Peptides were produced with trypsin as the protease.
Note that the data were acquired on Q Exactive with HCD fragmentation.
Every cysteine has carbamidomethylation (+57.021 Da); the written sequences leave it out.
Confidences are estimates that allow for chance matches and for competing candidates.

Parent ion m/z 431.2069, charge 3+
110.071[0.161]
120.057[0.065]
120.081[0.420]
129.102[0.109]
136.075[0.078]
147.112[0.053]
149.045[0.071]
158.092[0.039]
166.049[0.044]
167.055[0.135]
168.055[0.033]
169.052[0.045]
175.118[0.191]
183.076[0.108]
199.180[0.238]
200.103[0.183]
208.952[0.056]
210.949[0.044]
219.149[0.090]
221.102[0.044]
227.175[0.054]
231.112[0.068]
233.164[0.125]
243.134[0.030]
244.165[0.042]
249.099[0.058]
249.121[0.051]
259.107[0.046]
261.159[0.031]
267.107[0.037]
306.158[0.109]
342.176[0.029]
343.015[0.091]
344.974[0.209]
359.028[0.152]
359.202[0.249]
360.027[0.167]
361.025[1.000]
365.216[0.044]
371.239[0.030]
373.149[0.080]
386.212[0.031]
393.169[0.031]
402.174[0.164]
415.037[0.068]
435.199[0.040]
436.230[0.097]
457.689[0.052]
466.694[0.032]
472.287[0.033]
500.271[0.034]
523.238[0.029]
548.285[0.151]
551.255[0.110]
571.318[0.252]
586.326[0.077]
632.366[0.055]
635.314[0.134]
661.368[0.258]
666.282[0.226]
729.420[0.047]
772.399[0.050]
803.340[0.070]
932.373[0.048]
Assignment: VFIEHN(+0.98)DNFR
P(correct): 99%
Modifications: deamidation on N6
Molecular formula: C58H82N16O18
Calculated monoisotopic mass: 1290.5993 Da
Mass error: -0.3 ppm
Explained intensity: 25%
Backbone bonds with an ion: 7 of 9
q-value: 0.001
Neutral mass: 1290.599 Da
Ions assigned: imm. F 120.081; y5 666.282; y1 175.118; y6++ 402.174; imm. H 110.071; y4 551.255; y3 436.230; a2 219.149; y6 803.340; y7-H2O++ 457.689; y7 932.373; y1-NH3 158.092; y7++ 466.694; y6-H2O++ 393.169; y8++ 523.238